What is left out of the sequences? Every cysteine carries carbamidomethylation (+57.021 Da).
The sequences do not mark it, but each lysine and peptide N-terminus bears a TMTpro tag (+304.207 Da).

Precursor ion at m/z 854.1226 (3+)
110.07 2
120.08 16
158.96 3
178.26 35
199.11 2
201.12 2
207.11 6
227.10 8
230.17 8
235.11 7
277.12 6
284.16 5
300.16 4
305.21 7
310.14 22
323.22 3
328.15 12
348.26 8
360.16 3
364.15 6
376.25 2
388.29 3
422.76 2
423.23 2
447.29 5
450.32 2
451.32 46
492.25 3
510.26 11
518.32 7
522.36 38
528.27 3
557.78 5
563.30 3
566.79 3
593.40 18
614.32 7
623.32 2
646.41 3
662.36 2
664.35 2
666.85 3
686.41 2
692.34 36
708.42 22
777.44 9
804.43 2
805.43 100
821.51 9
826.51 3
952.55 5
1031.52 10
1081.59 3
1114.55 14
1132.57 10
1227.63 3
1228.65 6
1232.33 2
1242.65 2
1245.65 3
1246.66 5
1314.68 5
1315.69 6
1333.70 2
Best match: EEEIPETISFEMLDAAK [0.99]
Molecular formula: C101[13C]14H184N20[15N]4O38S
Calculated monoisotopic mass: 2559.3275 Da
Precursor mass error: +7.2 ppm
Intensity explained: 75%
Backbone bonds with an ion: 14 of 16
Source protein: Protein FAM162A (Fam162a, Q9D6U8)
Position in protein: 81-97
Precursor neutral mass: 2559.346 Da
Assignments:
- 451.32: y1 +K
- 522.36: y2 +A
- 593.40: y3 +A
- 708.42: y4 +D
- 821.51: y5 +L
- 952.55: y6 +M
- 1081.59: y7 +E
- 1228.65: y8 +F
- 1315.69: y9 +S
- 563.30: b2 +EE
- 692.34: b3 +E
- 805.43: b4 +I
- 1031.52: b6 +PE
- 1132.57: b7 +T
- 1245.65: b8 +I
- 1114.55: b7-H2O
- 1314.68: b9-H2O
- 664.35: a3
- 777.44: a4
- 199.11: PE-CO internal
- 201.12: IS internal
- 207.11: SF-CO internal
- 227.10: PE internal
- 235.11: SF internal
- 277.12: FE internal
- 300.16: LDA internal
- 310.14: PET-H2O internal
- 328.15: PET internal
- 360.16: MLD internal
- 364.15: SFE internal
- 528.27: PETIS internal
- 120.08: imm(F)
- 305.21: whole tag

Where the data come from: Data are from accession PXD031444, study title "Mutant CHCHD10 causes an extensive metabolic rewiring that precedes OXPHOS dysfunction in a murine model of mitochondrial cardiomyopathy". The origin of the sample is Mus musculus. The digesting enzyme was trypsin. These are HCD spectra acquired on Orbitrap Fusion Lumos.